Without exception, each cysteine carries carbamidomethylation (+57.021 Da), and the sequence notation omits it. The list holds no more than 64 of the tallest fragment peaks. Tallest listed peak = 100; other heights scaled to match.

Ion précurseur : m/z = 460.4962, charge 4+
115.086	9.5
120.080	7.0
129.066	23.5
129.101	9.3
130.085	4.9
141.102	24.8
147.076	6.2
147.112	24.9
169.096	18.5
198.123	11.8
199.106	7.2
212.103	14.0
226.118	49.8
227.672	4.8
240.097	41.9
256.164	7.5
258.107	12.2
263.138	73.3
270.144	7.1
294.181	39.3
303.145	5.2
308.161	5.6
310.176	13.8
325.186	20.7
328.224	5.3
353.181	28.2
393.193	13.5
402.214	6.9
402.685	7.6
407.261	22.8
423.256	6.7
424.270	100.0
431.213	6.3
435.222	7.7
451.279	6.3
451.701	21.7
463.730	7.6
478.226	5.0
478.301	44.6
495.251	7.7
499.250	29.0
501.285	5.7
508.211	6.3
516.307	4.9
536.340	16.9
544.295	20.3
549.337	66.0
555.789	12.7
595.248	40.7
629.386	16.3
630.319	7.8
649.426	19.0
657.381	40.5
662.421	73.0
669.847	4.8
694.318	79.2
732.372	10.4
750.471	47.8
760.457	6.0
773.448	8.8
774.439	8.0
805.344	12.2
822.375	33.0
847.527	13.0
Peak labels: 732.37: y6, 435.22: y7^2 +H, 463.73: y8^2 +G, 499.25: y9^2 +A, 555.79: y10^2 +L, 669.85: y12^2 +EV, 303.15: b2 +MK(+43.01), 402.21: b3 +V, 501.29: b4 +V, 630.32: b5 +E
Top candidate: MK(+43.01)VVEVLAGHGHLYSR, less likely
Measured neutral mass: 1837.956 Da

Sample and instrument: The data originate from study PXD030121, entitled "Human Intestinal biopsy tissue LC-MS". Taxon: Homo sapiens. Enzymatic digestion was performed using trypsin. Fragmentation was carried out by HCD, with Orbitrap Exploris 480 as the instrument.